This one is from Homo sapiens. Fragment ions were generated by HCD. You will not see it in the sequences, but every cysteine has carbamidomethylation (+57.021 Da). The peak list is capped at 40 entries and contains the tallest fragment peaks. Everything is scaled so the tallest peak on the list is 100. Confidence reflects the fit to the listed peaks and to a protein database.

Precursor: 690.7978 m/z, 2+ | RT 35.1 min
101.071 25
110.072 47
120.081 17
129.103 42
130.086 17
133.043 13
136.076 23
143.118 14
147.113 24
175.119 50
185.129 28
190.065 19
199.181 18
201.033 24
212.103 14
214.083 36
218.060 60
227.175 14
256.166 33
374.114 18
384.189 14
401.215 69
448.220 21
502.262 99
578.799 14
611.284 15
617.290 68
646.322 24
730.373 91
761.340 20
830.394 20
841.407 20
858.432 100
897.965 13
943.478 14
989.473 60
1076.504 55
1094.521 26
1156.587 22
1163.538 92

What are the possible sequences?
1. GCSSMQLDTPER	confident, 99%

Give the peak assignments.
101.07: immonium Q, 133.04: immonium C(cam), 175.12: y1, 190.07: a2, 218.06: b2, 374.11: b4-18, 384.19: y3-17, 401.22: y3, 502.26: y4, 617.29: y5, 730.37: y6, 841.41: y7-17, 858.43: y7, 989.47: y8, 1076.50: y9, 1163.54: y10

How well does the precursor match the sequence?
Calculated m/z: 690.7978; error: +0.1 ppm.

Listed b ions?
b2.

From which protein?
12S rRNA N(4)-cytidine methyltransferase METTL15 (METTL15, A6NJ78), residues 171 to 182 (other genes whose proteins hold it: 1).